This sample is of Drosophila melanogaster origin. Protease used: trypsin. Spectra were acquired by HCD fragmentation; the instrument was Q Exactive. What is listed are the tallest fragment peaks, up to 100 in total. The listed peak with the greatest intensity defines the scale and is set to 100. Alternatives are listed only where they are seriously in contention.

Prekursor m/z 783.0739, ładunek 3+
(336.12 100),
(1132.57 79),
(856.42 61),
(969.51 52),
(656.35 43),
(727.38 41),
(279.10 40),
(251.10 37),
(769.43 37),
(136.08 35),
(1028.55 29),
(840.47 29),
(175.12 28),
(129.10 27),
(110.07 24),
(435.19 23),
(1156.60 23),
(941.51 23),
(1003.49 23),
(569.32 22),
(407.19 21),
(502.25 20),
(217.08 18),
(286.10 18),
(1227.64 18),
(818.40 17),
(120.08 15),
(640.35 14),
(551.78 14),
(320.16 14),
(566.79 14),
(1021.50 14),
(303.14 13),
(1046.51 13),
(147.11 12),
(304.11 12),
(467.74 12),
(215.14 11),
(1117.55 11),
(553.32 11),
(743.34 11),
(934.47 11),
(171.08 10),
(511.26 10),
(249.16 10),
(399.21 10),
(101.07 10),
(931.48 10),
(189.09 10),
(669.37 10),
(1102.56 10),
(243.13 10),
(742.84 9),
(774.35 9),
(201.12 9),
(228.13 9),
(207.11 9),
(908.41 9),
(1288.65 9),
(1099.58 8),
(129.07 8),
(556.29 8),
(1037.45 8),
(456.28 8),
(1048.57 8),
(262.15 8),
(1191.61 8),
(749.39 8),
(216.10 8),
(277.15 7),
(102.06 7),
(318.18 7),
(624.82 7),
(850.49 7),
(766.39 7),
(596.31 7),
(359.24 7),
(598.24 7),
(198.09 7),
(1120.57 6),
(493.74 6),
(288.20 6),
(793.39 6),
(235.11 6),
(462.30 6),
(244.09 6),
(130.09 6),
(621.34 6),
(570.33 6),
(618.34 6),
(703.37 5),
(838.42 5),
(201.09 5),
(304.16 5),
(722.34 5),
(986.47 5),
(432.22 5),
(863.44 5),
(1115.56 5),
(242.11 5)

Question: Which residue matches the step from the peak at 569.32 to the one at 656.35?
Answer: The residue matching the gap of 87.03 is serine (S), residue mass 87.03.

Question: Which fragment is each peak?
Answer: y1 175.12 | y2 262.15 | y3 399.21 | y5 569.32 | y6 656.35 | y7 769.43 | y8 840.47 | y9 941.51 | y10 1028.55 | y11 1099.58 | y12 1156.60 | y13 1227.64 | b2 243.13 | b5 621.34 | b6 749.39 | b7 863.44 | b7++ 432.22 | b8 934.47 | b8++ 467.74 | b9 1021.50 | b9++ 511.26 | b10 1120.57 | b11 1191.61 | b11++ 596.31 | b12++ 624.82 | b9-H2O 1003.49 | b9-H2O++ 502.25 | b10-H2O 1102.56 | b10-H2O++ 551.78 | a1 102.06 | a2 215.14 | internal GAS-H2O 198.09 | internal GAS 216.10 | internal VAG 228.13 | imm(Q) 101.07 | imm(H) 110.07

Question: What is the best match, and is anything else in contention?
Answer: ELIHQQNASVAGASTALSGLHSR (98%)

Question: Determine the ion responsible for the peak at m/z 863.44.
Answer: m/z 863.44 is b7: the first 7 residues (ELIHQQN), charge 1+.